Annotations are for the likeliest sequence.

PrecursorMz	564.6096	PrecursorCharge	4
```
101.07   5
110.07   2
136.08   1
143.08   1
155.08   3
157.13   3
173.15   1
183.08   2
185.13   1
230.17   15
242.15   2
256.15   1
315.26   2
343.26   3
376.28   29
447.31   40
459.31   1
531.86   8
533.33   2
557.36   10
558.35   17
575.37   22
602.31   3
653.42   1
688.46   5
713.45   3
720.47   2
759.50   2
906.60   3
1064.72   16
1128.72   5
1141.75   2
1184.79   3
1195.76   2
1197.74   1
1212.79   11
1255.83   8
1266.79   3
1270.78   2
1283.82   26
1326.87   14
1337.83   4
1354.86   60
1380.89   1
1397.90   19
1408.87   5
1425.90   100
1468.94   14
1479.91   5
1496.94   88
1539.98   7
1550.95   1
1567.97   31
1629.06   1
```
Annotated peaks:
376.28	y1+
447.31	y2+
575.37	y3+
688.46	y4+
759.50	y5+
343.26	b1+
713.45	b4+
1141.75	b6+
1212.79	b7+
1283.82	b8+
1354.86	b9+
1425.90	b10+
1496.94	b11+
1567.97	b12+
557.36	y3-H2O+
558.35	y3-NH3+
1195.76	b7-NH3+
1266.79	b8-NH3+
1337.83	b9-NH3+
1408.87	b10-NH3+
1479.91	b11-NH3+
1550.95	b12-NH3+
315.26	a1+
1184.79	a7+
1255.83	a8+
1326.87	a9+
1397.90	a10+
1468.94	a11+
1539.98	a12+
143.08	int AA
157.13	int AL-CO
185.13	int AL
242.15	int LQ
101.07	imm. Q
230.17	cleaved tag
Rank 1: [+229.1629]-LRVDK[+229.1629]AAAAAAALQAK[+229.1629]
Posterior probability: 99%
Modified residues: a TMT 6/10/11-plex tag on the N-terminus, a TMT 6/10/11-plex tag on K5 and a TMT 6/10/11-plex tag on K16
Monoisotopic mass: 2254.4094 Da
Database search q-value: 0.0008
Precursor neutral mass: 2254.409 Da

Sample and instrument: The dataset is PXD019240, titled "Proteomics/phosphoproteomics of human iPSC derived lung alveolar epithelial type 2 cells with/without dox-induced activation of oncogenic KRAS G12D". Biological source: Homo sapiens. Recorded for this sample: strain: iPSC line with NKX2-1 GFP and SFTPC tdTomato reporters; material: iPSC-derived alveolar epithelial type 2 cells; genotype: doxycycline-inducible KRAS G12D in AAVS1; extract: whole proteome; tmt mix: doxycycline vs vehicle. Digestion protease: trypsin. Instrument for these spectra: Q Exactive HF-X. Fragment m/z values are singly charged equivalents where a charge could be assigned, and as recorded otherwise.